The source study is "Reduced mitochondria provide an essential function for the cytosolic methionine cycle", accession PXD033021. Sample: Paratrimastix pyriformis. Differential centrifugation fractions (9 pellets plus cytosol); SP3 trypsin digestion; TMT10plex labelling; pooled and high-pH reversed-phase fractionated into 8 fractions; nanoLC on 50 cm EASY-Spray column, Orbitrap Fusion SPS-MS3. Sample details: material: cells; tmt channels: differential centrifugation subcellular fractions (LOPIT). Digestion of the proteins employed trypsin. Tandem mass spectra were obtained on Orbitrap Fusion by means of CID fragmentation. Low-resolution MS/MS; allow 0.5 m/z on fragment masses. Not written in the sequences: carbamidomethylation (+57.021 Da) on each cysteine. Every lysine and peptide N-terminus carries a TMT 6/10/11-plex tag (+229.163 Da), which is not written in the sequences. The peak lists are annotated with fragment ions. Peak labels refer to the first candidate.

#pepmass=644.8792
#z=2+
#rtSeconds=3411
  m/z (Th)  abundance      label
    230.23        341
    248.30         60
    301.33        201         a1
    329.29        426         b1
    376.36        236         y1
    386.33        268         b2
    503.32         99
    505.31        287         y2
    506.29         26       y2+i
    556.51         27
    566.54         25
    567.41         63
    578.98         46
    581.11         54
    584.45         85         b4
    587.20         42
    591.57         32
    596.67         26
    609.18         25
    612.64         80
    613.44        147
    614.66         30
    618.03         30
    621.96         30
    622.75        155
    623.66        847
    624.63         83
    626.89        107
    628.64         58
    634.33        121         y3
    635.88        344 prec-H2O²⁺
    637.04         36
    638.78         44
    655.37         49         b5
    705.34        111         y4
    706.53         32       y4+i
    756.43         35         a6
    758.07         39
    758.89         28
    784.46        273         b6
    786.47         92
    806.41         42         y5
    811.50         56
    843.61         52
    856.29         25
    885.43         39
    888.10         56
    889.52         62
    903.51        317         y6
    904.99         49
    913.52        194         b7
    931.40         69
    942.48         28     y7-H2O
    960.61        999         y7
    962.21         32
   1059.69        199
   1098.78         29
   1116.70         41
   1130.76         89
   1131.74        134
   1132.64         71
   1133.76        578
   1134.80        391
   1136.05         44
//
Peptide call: VGPTAEEK
Confidence: very high
Modified residues: only the fixed ones; Calculated mass: 1287.7440 Da; Precursor error: -0.1 ppm; Matched intensity: 47%; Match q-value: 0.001; Observed mass: 1287.744 Da; Residues the ladder does not order: none